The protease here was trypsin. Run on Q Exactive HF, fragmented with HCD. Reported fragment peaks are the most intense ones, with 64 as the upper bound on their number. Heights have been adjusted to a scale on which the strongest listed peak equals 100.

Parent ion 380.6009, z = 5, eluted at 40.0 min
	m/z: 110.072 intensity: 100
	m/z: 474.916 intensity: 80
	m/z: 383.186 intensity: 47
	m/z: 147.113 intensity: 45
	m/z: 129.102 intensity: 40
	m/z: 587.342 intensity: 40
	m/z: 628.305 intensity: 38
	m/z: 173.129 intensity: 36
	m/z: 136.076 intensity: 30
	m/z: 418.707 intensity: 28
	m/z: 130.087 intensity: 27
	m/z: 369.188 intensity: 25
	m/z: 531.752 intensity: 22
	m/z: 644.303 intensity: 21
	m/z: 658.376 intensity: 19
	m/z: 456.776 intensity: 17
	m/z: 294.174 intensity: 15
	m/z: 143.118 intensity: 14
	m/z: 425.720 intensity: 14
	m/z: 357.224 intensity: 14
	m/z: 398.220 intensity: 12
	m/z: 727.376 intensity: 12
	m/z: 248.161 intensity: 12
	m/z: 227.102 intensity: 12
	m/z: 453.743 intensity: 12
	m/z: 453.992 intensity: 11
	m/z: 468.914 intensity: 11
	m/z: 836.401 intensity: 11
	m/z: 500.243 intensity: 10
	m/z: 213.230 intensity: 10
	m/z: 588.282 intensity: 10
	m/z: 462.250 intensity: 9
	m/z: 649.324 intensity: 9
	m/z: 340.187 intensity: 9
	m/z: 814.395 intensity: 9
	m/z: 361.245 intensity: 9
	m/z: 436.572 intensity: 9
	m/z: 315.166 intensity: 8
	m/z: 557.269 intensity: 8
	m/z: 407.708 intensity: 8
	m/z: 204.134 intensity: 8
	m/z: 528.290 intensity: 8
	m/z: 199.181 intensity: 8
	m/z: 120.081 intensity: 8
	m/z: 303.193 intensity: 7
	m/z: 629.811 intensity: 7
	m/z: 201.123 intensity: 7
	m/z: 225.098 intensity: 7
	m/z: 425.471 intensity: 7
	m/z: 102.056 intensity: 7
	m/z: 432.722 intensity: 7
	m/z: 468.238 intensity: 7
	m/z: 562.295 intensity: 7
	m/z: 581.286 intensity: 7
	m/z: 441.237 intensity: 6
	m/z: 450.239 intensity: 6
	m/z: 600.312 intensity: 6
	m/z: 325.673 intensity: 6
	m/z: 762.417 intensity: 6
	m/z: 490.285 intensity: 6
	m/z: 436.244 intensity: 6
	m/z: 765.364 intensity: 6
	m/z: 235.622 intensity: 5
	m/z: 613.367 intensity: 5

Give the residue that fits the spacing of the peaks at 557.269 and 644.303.
The peaks are 87.034 apart, matching serine (S) with residue mass 87.032.

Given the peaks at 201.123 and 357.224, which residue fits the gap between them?
The step is 156.101; arginine (R) has residue mass 156.101 and matches it.

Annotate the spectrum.
imm E 102.056
imm H 110.072
y1-H2O 129.102
y1-NH3 130.087
imm Y 136.076
y1 147.113
a2 173.129
b2 201.123
y2 204.134
y4++ 235.622
y3-H2O 315.166
b3 357.224
y8++ 407.708
y5 557.269
RIYE internal 562.295
y6 644.303
b6 762.417

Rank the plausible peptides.
SLRIYESHVGISSHEGK
ID confidence: 0.99

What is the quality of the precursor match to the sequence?
Calculated m/z 380.6002 implies an error of +1.8 ppm.

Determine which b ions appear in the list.
b2, b3 and b6.

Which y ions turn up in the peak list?
y1, y2, y4, y5, y6 and y8.